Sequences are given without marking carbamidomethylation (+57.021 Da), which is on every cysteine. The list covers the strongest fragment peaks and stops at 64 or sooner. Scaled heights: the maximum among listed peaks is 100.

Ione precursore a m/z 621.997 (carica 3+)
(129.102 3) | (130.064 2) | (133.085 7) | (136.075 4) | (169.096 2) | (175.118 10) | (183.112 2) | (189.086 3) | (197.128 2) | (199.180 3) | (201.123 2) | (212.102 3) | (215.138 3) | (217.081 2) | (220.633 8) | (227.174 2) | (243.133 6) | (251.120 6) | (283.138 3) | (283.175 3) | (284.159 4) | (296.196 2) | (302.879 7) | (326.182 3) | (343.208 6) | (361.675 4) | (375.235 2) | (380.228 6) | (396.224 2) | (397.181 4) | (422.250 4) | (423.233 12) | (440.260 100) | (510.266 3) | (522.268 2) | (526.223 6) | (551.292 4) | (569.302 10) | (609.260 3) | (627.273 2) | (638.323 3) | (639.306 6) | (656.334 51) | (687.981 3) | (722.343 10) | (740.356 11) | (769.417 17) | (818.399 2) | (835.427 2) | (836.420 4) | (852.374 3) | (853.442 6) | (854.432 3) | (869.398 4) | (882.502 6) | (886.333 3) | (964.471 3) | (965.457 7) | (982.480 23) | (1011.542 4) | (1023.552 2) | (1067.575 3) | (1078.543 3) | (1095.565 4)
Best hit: LPNANETLELLSEPPAR
P(correct): 99%
Could also be: none in contention
Chemical formula: C81H134N22O28; Monoisotopic mass: 1862.9738 Da; Bond coverage: 12 of 16; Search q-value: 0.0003; Source protein: Titin (Ttn, A2ASS6); Protein positions: 3480-3496; Organism: Mus musculus
Labelled peaks:
440.260 → y4
656.334 → y6
982.480 → b9
769.417 → y7
423.233 → y4-NH3
740.356 → b7
175.118 → y1
722.343 → b7-H2O
569.302 → y5
220.633 → y4^2
965.457 → b9-NH3
343.208 → y3
882.502 → y8
853.442 → b8
526.223 → internal PNANE
639.306 → b6
243.133 → internal LE
1095.565 → b10
1011.542 → y9
397.181 → internal PNAN
551.292 → y5-H2O
422.250 → y4-H2O
199.180 → internal LL-CO
215.138 → internal TL
283.138 → internal PNA
1078.543 → b10-NH3
1067.575 → a10
964.471 → b9-H2O
189.086 → internal SE-CO
510.266 → b5
638.323 → y6-H2O
326.182 → y3-NH3
212.102 → internal PN
217.081 → internal SE
835.427 → b8-H2O
183.112 → internal LS-H2O
201.123 → internal LS
169.096 → internal PA
197.128 → internal TL-H2O
396.224 → b4
227.174 → internal LL
627.273 → internal PNANET

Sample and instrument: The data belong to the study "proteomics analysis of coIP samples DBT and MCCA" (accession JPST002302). The analysed material came from Mus musculus. Enzyme: trypsin. Recorded with HCD fragmentation (instrument: Q Exactive).